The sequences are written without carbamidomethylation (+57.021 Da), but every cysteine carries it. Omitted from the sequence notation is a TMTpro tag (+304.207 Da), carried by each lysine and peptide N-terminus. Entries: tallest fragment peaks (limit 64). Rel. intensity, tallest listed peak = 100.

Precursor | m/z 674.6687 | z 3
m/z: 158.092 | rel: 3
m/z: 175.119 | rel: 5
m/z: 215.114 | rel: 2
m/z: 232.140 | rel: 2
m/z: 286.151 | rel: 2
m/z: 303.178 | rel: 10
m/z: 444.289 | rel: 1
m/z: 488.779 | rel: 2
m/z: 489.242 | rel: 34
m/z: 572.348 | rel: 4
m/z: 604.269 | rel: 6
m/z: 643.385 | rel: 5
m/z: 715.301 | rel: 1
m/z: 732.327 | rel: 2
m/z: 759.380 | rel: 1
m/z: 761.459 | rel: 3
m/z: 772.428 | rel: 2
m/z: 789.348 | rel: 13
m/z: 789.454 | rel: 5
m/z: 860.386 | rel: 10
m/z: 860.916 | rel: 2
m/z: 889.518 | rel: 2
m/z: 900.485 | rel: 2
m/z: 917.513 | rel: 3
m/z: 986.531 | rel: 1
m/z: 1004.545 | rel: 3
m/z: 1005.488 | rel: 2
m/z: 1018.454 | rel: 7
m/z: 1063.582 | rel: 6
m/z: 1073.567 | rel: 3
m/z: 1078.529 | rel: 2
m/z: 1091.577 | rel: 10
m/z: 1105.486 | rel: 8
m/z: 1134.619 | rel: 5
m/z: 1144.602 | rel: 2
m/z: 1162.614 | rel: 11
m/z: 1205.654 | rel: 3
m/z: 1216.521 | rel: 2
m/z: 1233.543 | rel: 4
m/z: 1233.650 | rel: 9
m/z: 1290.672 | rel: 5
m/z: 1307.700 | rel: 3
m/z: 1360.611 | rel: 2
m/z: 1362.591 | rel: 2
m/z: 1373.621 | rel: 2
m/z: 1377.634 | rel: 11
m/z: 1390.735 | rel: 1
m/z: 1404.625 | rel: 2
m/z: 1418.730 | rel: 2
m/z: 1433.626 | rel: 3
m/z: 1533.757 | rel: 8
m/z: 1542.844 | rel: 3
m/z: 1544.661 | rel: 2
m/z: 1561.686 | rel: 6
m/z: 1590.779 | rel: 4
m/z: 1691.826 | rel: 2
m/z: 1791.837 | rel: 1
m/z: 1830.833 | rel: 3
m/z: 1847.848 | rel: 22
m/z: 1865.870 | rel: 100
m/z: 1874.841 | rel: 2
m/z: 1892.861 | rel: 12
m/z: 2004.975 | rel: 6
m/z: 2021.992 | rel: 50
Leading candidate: RQAEQSSAAGQDGEAGR 99%
Modified residues: only the fixed ones | Elemental formula: C73[13C]7H133N27[15N]2O32 | Precursor mass error: -0.2 ppm | Share of listed intensity explained: 60% | Cleavages seen: 16 of 16 | Protein match: RNA-binding protein PNO1 (Pno1, Q9CPS7) | Position in protein: 26-42
Ion assignments:
m/z: 158.092 | rel: 3 | annotation: y(1)-NH3
m/z: 175.119 | rel: 5 | annotation: y(1)
m/z: 215.114 | rel: 2 | annotation: y(2)-NH3
m/z: 232.140 | rel: 2 | annotation: y(2)
m/z: 286.151 | rel: 2 | annotation: y(3)-NH3
m/z: 303.178 | rel: 10 | annotation: y(3)
m/z: 444.289 | rel: 1 | annotation: ?
m/z: 488.779 | rel: 2 | annotation: ?
m/z: 489.242 | rel: 34 | annotation: y(5)
m/z: 572.348 | rel: 4 | annotation: b(2)-NH3
m/z: 604.269 | rel: 6 | annotation: y(6)
m/z: 643.385 | rel: 5 | annotation: b(3)-NH3
m/z: 715.301 | rel: 1 | annotation: y(7)-NH3
m/z: 732.327 | rel: 2 | annotation: y(7)
m/z: 759.380 | rel: 1 | annotation: ?
m/z: 761.459 | rel: 3 | annotation: a(4)
m/z: 772.428 | rel: 2 | annotation: b(4)-NH3
m/z: 789.348 | rel: 13 | annotation: y(8)
m/z: 789.454 | rel: 5 | annotation: b(4)
m/z: 860.386 | rel: 10 | annotation: y(9)
m/z: 860.916 | rel: 2 | annotation: ?
m/z: 889.518 | rel: 2 | annotation: a(5)
m/z: 900.485 | rel: 2 | annotation: b(5)-NH3
m/z: 917.513 | rel: 3 | annotation: b(5)
m/z: 986.531 | rel: 1 | annotation: b(6)-H2O
m/z: 1004.545 | rel: 3 | annotation: b(6)
m/z: 1005.488 | rel: 2 | annotation: ?
m/z: 1018.454 | rel: 7 | annotation: y(11)
m/z: 1063.582 | rel: 6 | annotation: a(7)
m/z: 1073.567 | rel: 3 | annotation: b(7)-H2O
m/z: 1078.529 | rel: 2 | annotation: ?
m/z: 1091.577 | rel: 10 | annotation: b(7)
m/z: 1105.486 | rel: 8 | annotation: y(12)
m/z: 1134.619 | rel: 5 | annotation: a(8)
m/z: 1144.602 | rel: 2 | annotation: b(8)-H2O
m/z: 1162.614 | rel: 11 | annotation: b(8)
m/z: 1205.654 | rel: 3 | annotation: a(9)
m/z: 1216.521 | rel: 2 | annotation: y(13)-NH3
m/z: 1233.543 | rel: 4 | annotation: y(13)
m/z: 1233.650 | rel: 9 | annotation: b(9)
m/z: 1290.672 | rel: 5 | annotation: b(10)
m/z: 1307.700 | rel: 3 | annotation: ?
m/z: 1360.611 | rel: 2 | annotation: ?
m/z: 1362.591 | rel: 2 | annotation: y(14)
m/z: 1373.621 | rel: 2 | annotation: ?
m/z: 1377.634 | rel: 11 | annotation: ?
m/z: 1390.735 | rel: 1 | annotation: a(11)
m/z: 1404.625 | rel: 2 | annotation: ?
m/z: 1418.730 | rel: 2 | annotation: b(11)
m/z: 1433.626 | rel: 3 | annotation: y(15)
m/z: 1533.757 | rel: 8 | annotation: b(12)
m/z: 1542.844 | rel: 3 | annotation: ?
m/z: 1544.661 | rel: 2 | annotation: y(16)-NH3
m/z: 1561.686 | rel: 6 | annotation: y(16)
m/z: 1590.779 | rel: 4 | annotation: b(13)
m/z: 1691.826 | rel: 2 | annotation: ?
m/z: 1791.837 | rel: 1 | annotation: ?
m/z: 1830.833 | rel: 3 | annotation: ?
m/z: 1847.848 | rel: 22 | annotation: ?
m/z: 1865.870 | rel: 100 | annotation: ?
m/z: 1874.841 | rel: 2 | annotation: ?
m/z: 1892.861 | rel: 12 | annotation: ?
m/z: 2004.975 | rel: 6 | annotation: ?
m/z: 2021.992 | rel: 50 | annotation: precursor

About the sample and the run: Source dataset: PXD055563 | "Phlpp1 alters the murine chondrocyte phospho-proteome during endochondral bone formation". Sampled organism(s): Mus musculus. Experimental condition: material: chondrocytes; extract: total protein (unenriched); fraction: 08. The protein sample was treated with trypsin for digestion. For these measurements the instrument was Orbitrap Fusion Lumos.